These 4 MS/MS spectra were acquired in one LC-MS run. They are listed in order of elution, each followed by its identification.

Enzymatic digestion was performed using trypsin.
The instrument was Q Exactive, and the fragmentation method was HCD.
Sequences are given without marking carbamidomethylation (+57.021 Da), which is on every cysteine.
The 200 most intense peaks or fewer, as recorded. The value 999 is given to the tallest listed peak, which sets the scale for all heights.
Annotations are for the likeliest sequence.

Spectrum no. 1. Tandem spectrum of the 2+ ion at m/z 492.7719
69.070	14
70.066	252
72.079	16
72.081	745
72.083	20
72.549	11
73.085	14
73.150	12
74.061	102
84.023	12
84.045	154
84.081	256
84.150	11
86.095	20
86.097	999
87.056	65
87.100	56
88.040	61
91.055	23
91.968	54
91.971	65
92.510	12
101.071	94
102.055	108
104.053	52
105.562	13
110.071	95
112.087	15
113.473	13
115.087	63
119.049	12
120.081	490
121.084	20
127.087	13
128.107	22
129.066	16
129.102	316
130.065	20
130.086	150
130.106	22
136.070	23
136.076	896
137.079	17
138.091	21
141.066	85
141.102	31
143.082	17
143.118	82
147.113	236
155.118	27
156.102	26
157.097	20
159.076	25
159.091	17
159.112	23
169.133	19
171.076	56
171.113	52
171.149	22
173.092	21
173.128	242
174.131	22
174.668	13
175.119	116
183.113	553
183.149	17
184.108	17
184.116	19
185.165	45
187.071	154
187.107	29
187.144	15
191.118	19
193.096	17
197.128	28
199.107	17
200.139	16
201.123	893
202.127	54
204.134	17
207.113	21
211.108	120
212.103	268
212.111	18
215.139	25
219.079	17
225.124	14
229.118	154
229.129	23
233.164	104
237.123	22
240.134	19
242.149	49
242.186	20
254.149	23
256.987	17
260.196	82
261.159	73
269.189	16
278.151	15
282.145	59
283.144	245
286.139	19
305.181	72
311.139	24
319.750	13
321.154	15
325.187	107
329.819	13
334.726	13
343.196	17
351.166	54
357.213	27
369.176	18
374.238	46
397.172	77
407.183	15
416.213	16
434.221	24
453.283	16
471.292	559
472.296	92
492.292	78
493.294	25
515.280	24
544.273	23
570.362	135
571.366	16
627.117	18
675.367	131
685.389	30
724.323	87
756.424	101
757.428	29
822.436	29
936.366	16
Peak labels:
mz,ion
147.113,y1 +K
260.196,y2 +L
374.238,y3 +N
471.292,y4 +P
570.362,y5 +V
685.389,y6 +D
343.196,y6++
756.424,y7 +A
229.118,b2 +EV
129.102,y1-H2O
130.086,y1-NH3
242.186,y2-H2O
357.213,y3-NH3
453.283,y4-H2O
211.108,b2-H2O
282.145,b3-H2O
397.172,b4-H2O
102.055,a1
201.123,a2
143.118,internal VA-CO
159.076,internal AD-CO
169.133,internal VP-CO
171.113,internal VA
184.108,internal PN-CO
187.071,internal AD
197.128,internal VP
212.103,internal PN
286.139,internal VAD
325.187,internal PNL
70.066,imm(P)
72.081,imm(V)
84.045,imm(E-H2O)
84.081,imm(K-NH3)
86.097,imm(L/I)
87.056,imm(N)
88.040,imm(D)
73.085,imm(V) isotope
87.100,imm(L/I) isotope
130.106,y1-H2O isotope
202.127,a2 isotope
212.111,b2-H2O isotope
472.296,y4 isotope
571.366,y5 isotope
757.428,y7 isotope
Rank 1: EVADVPNLK
Match confidence: high
PTMs: none | Bonds covered: 7 of 8 | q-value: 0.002

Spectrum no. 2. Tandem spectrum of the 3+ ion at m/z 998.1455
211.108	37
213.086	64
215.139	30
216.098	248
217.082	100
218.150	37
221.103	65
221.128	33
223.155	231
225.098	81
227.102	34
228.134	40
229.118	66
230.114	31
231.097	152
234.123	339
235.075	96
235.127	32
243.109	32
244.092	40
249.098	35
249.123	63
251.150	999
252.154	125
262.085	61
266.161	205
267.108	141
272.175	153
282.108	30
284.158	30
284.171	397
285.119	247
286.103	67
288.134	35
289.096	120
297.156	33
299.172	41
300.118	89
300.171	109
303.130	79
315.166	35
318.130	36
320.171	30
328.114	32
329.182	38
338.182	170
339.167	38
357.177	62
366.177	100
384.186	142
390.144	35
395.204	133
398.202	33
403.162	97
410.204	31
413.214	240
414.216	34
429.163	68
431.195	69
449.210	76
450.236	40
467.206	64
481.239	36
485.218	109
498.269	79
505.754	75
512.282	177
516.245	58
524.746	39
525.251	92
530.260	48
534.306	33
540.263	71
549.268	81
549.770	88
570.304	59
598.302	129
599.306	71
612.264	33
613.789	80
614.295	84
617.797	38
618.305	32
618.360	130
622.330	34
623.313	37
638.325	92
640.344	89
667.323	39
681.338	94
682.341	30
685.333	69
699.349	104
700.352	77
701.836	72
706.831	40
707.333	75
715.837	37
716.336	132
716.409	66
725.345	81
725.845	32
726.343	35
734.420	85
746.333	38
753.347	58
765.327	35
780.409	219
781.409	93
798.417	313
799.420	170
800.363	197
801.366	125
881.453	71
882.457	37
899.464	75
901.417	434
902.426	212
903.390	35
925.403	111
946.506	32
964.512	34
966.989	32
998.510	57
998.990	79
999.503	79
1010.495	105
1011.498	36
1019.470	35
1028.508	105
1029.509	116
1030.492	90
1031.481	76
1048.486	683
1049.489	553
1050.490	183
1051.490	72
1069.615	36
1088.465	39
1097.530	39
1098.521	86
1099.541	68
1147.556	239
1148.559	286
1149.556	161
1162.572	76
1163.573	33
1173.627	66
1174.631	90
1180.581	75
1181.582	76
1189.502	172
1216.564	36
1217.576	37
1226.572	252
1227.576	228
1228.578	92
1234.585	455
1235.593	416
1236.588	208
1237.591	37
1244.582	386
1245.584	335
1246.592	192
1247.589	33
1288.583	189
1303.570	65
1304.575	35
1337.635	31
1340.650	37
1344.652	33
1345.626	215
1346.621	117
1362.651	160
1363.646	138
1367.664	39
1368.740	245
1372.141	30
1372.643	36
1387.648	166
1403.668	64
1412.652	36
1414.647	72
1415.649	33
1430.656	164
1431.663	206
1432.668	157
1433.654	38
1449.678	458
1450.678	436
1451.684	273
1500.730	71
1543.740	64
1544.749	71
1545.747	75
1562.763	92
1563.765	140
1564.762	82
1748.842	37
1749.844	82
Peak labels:
mz,ion
284.171,y2 +HK
413.214,y3 +E
512.282,y4 +V
640.344,y5 +Q
901.417,y7 +TC
1048.486,y8 +F
524.746,y8++
1147.556,y9 +V
1234.585,y10 +S
617.797,y10++
1362.651,y11 +Q
1449.678,y12 +S
725.345,y12++
1562.763,y13 +L
1748.842,y14 +W
251.150,b2 +LH
338.182,b3 +S
485.218,b4 +M(ox)
243.109,b4++
598.302,b5 +L
699.349,b6 +T
798.417,b7 +V
899.464,b8 +T
450.236,b8++
1028.508,b9 +E
1244.582,b11 +SE
1430.656,b12 +W
715.837,b12++
1543.740,b13 +L
266.161,y2-H2O
395.204,y3-H2O
622.330,y5-H2O
623.313,y5-NH3
1345.626,y11-NH3
1431.663,y12-H2O
716.336,y12-H2O++
1544.749,y13-H2O
1545.747,y13-NH3
320.171,b3-H2O
467.206,b4-H2O
534.306,b5-CH4SO
681.338,b6-H2O
734.420,b7-CH4SO
780.409,b7-H2O
881.453,b8-H2O
964.512,b9-CH4SO
1010.495,b9-H2O
505.754,b9-H2O++
1097.530,b10-H2O
549.268,b10-H2O++
1180.581,b11-CH4SO
1226.572,b11-H2O
613.789,b11-H2O++
1412.652,b12-H2O
706.831,b12-H2O++
1414.647,b24-H2O++
223.155,a2
570.304,a5
211.108,internal VE-H2O
213.086,internal TE-H2O
215.139,internal LT
216.098,internal SQ
217.082,internal ES
221.128,internal FT-CO
225.098,internal HS
228.134,internal QV
229.118,internal VE
231.097,internal TE
235.075,internal SM(ox)
249.098,internal EH-H2O
249.123,internal FT
262.085,internal TC
267.108,internal EH
272.175,internal WL-CO
285.119,internal SQS-H2O
289.096,internal CQ
297.156,internal QSV-H2O
300.118,internal TES-H2O
300.171,internal WL
303.130,internal SQS
315.166,internal QSV
318.130,internal TES
329.182,internal LSQ
339.167,internal QVE-H2O
357.177,internal QVE
366.177,internal VEH
390.144,internal TCQ
403.162,internal SEW
516.245,internal SEWL
252.154,b2 isotope
414.216,y3 isotope
549.770,b10-H2O++ isotope
599.306,b5 isotope
614.295,b11-H2O++ isotope
682.341,b6-H2O isotope
700.352,b6 isotope
725.845,y12++ isotope
726.343,y12++ 2nd isotope
781.409,b7-H2O isotope
799.420,b7 isotope
882.457,b8-H2O isotope
902.426,y7 isotope
1011.498,b9-H2O isotope
1029.509,b9 isotope
1049.489,y8 isotope
1050.490,y8 2nd isotope
1051.490,y8 3rd isotope
1148.559,y9 isotope
1149.556,y9 2nd isotope
1181.582,b11-CH4SO isotope
1227.576,b11-H2O isotope
1228.578,b11-H2O 2nd isotope
1235.593,y10 isotope
1236.588,y10 2nd isotope
1237.591,y10 3rd isotope
1245.584,b11 isotope
1246.592,b11 2nd isotope
1247.589,b11 3rd isotope
1346.621,y11-NH3 isotope
1363.646,y11 isotope
1432.668,y12-H2O isotope
1450.678,y12 isotope
1451.684,y12 2nd isotope
1563.765,y13 isotope
1564.762,y13 2nd isotope
Rank 1: LHSM(ox)LTVTESEWLSQSVFTCQVEHK
Match confidence: high
PTMs: oxidation on M4 | Bonds covered: 20 of 24 | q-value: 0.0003

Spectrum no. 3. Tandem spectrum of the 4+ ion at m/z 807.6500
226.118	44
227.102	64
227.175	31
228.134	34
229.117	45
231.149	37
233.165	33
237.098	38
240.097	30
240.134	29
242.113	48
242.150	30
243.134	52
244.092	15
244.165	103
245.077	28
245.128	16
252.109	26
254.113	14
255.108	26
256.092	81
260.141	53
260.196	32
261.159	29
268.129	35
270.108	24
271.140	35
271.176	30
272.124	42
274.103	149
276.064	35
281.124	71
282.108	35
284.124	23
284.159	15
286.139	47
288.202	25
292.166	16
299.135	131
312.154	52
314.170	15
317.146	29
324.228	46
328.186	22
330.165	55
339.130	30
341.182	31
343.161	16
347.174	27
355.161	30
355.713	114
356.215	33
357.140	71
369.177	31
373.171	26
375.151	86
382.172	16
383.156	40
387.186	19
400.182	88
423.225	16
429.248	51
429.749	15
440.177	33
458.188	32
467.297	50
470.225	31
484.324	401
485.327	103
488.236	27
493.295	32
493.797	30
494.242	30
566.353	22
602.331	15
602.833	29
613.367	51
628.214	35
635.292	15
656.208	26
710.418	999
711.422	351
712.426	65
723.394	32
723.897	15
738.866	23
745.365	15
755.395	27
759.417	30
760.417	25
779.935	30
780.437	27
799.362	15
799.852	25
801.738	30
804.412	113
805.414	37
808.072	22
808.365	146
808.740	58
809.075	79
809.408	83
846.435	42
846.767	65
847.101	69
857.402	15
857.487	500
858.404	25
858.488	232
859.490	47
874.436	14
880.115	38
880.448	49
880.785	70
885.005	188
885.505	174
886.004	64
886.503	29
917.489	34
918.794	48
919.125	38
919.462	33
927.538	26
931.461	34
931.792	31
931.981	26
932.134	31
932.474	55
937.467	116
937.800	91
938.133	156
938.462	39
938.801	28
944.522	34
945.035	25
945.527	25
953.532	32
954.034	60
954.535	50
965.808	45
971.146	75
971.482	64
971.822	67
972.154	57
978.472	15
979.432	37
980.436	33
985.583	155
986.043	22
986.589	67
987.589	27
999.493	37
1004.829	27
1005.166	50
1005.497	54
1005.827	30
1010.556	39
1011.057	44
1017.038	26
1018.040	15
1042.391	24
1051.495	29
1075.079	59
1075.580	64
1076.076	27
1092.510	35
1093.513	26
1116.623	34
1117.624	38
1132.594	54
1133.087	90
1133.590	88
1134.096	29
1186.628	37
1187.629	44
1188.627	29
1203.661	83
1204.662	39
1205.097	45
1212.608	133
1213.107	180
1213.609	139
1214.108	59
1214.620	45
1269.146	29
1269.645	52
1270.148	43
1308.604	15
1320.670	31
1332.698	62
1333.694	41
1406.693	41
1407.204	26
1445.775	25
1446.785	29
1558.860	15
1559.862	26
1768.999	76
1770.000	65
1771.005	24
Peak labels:
mz,ion
288.202,y2 +IR
484.324,y4 +PV
613.367,y5 +E
710.418,y6 +P
355.713,y6++
857.487,y7 +F
429.248,y7++
985.583,y8 +K
493.295,y8++
1116.623,y9 +M
1203.661,y10 +S
602.331,y10++
1332.698,y11 +E
1445.775,y12 +L
723.394,y12++
1558.860,y13 +I
779.935,y13++
1768.999,y15 +PI
885.005,y15++
953.532,y16++ +H
1010.556,y17++ +N
1075.079,y18++ +E
1132.594,y19++ +D
755.395,y19+++
1212.608,y20++ +C
1269.146,y21++ +L
846.435,y21+++
880.115,y22+++ +T
937.467,y24+++ +GD
971.146,y25+++ +T
1004.829,y26+++ +T
317.146,b3 +NTT
271.176,y2-NH3
467.297,y4-NH3
1186.628,y10-NH3
944.522,y16-H2O++
299.135,b3-H2O
400.182,b4-H2O
458.188,b5-NH3
227.102,internal PE
227.175,internal II
243.134,internal LE
244.092,internal EN
245.077,internal DE
245.128,internal FP
252.109,internal NH
256.092,internal TGD-H2O
260.141,internal MK
274.103,internal TGD
276.064,internal CD
312.154,internal DTL-H2O
324.228,internal PII
330.165,internal DTL
347.174,internal SMK
356.215,internal ILE
375.151,internal TTGD
387.186,internal GDTL
423.225,internal PEPV
494.242,internal SMKF
566.353,internal PIILE
429.749,y7++ isotope
485.327,y4 isotope
493.797,y8++ isotope
711.422,y6 isotope
712.426,y6 2nd isotope
723.897,y12++ isotope
780.437,y13++ isotope
846.767,y21+++ isotope
847.101,y21+++ 2nd isotope
858.488,y7 isotope
859.490,y7 2nd isotope
880.448,y22+++ isotope
880.785,y22+++ 2nd isotope
885.505,y15++ isotope
886.004,y15++ 2nd isotope
886.503,y15++ 3rd isotope
937.800,y24+++ isotope
938.133,y24+++ 2nd isotope
938.462,y24+++ 3rd isotope
954.034,y16++ isotope
954.535,y16++ 2nd isotope
971.482,y25+++ isotope
971.822,y25+++ 2nd isotope
972.154,y25+++ 3rd isotope
986.589,y8 isotope
987.589,y8 2nd isotope
1005.166,y26+++ isotope
1005.497,y26+++ 2nd isotope
1005.827,y26+++ 3rd isotope
1011.057,y17++ isotope
1075.580,y18++ isotope
1076.076,y18++ 2nd isotope
1117.624,y9 isotope
1133.087,y19++ isotope
1133.590,y19++ 2nd isotope
1134.096,y19++ 3rd isotope
1187.629,y10-NH3 isotope
1188.627,y10-NH3 2nd isotope
1204.662,y10 isotope
1213.107,y20++ isotope
1213.609,y20++ 2nd isotope
1214.108,y20++ 3rd isotope
1269.645,y21++ isotope
1270.148,y21++ 2nd isotope
1333.694,y11 isotope
1446.785,y12 isotope
1559.862,y13 isotope
1770.000,y15 isotope
1771.005,y15 2nd isotope
Rank 1: NTTTGDTLCDENHPIILESMKFPEPVIR
Match confidence: high
PTMs: only the fixed ones | Bonds covered: 22 of 27 | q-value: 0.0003

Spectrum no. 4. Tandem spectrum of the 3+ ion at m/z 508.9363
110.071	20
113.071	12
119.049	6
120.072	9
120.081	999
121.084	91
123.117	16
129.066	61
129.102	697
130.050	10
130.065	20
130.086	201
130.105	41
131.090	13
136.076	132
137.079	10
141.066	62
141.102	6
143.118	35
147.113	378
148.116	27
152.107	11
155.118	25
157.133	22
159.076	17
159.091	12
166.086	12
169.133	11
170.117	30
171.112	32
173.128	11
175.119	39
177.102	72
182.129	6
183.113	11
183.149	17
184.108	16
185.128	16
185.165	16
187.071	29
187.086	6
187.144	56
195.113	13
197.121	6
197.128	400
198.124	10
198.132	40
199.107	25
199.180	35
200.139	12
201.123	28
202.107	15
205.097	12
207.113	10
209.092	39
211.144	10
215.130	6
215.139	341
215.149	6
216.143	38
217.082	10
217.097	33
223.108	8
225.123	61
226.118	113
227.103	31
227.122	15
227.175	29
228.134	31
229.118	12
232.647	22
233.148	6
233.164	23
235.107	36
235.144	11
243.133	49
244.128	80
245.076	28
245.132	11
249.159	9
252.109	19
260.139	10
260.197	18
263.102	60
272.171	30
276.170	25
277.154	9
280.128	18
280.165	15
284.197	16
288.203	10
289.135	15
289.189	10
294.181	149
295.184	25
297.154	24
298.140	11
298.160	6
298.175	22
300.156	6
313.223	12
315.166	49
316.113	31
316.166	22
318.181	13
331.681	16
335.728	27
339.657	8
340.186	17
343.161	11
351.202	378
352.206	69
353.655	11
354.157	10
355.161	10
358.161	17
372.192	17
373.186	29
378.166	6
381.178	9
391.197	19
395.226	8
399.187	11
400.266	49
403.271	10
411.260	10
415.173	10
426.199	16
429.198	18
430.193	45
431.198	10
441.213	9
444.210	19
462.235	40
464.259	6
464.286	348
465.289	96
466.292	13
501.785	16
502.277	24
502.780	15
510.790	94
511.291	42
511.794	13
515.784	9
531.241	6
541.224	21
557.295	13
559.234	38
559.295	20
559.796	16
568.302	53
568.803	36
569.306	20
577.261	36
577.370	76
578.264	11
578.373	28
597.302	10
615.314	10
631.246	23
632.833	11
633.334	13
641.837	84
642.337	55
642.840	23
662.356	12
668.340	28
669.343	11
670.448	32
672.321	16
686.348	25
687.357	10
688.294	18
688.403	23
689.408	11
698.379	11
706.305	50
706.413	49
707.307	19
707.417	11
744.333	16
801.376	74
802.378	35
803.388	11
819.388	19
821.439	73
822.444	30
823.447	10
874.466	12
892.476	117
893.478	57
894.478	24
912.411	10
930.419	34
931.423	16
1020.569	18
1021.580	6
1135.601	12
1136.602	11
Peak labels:
mz,ion
147.113,y1 +K
294.181,y2 +F
351.202,y3 +G
464.286,y4 +L
232.647,y4++
577.370,y5 +I
289.189,y5++
706.413,y6 +E
821.439,y7 +D
892.476,y8 +A
1020.569,y9 +K
510.790,y9++
1135.601,y10 +D
568.302,y10++
641.837,y11++ +F
698.379,y12++ +L
243.133,b2 +EL
819.388,b7
129.102,y1-H2O
130.086,y1-NH3
276.170,y2-H2O
277.154,y2-NH3
688.403,y6-H2O
874.466,y8-H2O
501.785,y9-H2O++
502.277,y9-NH3++
559.295,y10-H2O++
632.833,y11-H2O++
225.123,b2-H2O
372.192,b3-H2O
615.314,b5-H2O
686.348,b6-H2O
801.376,b7-H2O
930.419,b8-H2O
215.139,a2
143.118,internal LG-CO
159.076,internal AD-CO
171.112,internal LG
177.102,internal GF-CO
187.071,internal AD
199.180,internal IL-CO
200.139,internal KA
205.097,internal GF
217.082,internal DE-CO
227.175,internal IL
235.107,internal FD-CO
244.128,internal DK
245.076,internal DE
263.102,internal FD
284.197,internal ILG
315.166,internal DKA
316.113,internal ADE
318.181,internal LGF
358.161,internal DEI
391.197,internal FDK
429.198,internal ADEI
430.193,internal DKAD
444.210,internal KADE
462.235,internal FDKA
120.081,imm(F)
121.084,imm(F) isotope
131.090,y1-NH3 isotope
148.116,y1 isotope
216.143,a2 isotope
233.148,y4++ isotope
245.132,internal DK isotope
295.184,y2 isotope
316.166,internal DKA isotope
352.206,y3 isotope
431.198,internal DKAD isotope
465.289,y4 isotope
466.292,y4 2nd isotope
502.780,y9-NH3++ isotope
511.291,y9++ isotope
511.794,y9++ 2nd isotope
559.796,y10-H2O++ isotope
568.803,y10++ isotope
569.306,y10++ 2nd isotope
578.373,y5 isotope
633.334,y11-H2O++ isotope
642.337,y11++ isotope
642.840,y11++ 2nd isotope
687.357,b6-H2O isotope
689.408,y6-H2O isotope
707.417,y6 isotope
802.378,b7-H2O isotope
803.388,b7-H2O 2nd isotope
822.444,y7 isotope
823.447,y7 2nd isotope
893.478,y8 isotope
894.478,y8 2nd isotope
931.423,b8-H2O isotope
1021.580,y9 isotope
1136.602,y10 isotope
Rank 1: ELFDKADEILGFK
Match confidence: high
PTMs: none | Bonds covered: 12 of 12 | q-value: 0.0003